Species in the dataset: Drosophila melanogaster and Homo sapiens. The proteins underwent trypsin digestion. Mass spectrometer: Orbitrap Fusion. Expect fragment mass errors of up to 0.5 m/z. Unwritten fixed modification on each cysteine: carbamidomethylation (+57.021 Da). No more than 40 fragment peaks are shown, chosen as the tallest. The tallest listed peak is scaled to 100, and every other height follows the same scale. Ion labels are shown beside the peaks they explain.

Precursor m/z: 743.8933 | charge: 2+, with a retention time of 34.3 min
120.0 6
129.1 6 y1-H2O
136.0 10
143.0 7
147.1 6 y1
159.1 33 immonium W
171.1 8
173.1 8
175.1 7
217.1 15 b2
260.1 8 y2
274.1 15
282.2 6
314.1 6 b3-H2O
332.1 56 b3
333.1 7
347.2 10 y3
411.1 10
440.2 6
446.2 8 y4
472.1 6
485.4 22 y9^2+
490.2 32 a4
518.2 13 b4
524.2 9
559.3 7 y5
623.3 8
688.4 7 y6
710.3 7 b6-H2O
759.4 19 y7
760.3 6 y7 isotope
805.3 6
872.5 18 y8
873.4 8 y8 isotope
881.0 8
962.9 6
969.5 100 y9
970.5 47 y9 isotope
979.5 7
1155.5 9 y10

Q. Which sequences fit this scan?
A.
* TDDWPLAEIVSIK | 0.99

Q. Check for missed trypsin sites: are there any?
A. The peptide contains none.

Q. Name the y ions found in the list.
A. y1, y2, y3, y4, y5, y6, y7, y8, y9 and y10.

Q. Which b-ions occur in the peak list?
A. b2, b3 and b4.